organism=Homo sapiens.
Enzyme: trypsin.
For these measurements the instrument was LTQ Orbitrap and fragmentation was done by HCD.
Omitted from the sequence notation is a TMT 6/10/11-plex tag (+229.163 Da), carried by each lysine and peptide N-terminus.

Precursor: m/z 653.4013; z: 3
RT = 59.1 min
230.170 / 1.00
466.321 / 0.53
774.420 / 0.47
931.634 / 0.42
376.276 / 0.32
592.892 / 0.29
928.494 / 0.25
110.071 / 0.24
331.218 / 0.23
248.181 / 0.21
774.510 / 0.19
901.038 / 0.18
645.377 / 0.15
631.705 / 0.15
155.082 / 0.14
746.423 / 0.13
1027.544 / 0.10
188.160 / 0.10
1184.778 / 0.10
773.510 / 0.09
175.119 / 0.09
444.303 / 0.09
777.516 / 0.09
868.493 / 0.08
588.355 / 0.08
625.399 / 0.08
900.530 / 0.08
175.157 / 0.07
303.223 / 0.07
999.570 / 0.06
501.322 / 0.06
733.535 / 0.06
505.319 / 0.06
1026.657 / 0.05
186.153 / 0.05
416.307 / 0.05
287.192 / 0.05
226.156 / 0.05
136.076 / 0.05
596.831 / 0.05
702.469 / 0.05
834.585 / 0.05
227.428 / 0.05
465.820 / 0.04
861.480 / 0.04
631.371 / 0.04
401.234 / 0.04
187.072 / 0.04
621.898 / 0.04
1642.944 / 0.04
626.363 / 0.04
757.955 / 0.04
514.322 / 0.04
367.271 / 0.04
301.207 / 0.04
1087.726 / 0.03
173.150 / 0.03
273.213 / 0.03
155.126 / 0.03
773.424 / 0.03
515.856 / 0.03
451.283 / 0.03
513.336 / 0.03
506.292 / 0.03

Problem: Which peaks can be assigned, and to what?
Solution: 376.28: y1 +K | 733.54: y2 +K | 367.27: y2++ | 834.59: y3 +T | 931.63: y4 +P | 466.32: y4++ | 515.86: y5++ +V | 1087.73: y6 +G | 1184.78: y7 +P | 592.89: y7++ | 757.96: y11++ | 331.22: b1 +T | 444.30: b2 +I | 501.32: b3 +G | 588.36: b4 +S | 645.38: b5 +G | 774.42: b6 +E | 928.49: b8 +PG | 303.22: a1 | 416.31: a2 | 746.42: a6 | 155.08: internal PG | 187.07: internal GE | 230.17: intact tag

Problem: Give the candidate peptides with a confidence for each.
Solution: TIGSGEPGVPTKK
Estimated confidence: secure, 99%

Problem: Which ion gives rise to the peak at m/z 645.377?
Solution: The peak at m/z 645.377 is the ion b5, which here means the first 5 residues (TIGSG), charge 1+.

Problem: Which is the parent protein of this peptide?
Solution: RNA-binding protein 26 (RBM26, Q5T8P6), residues 493 to 505.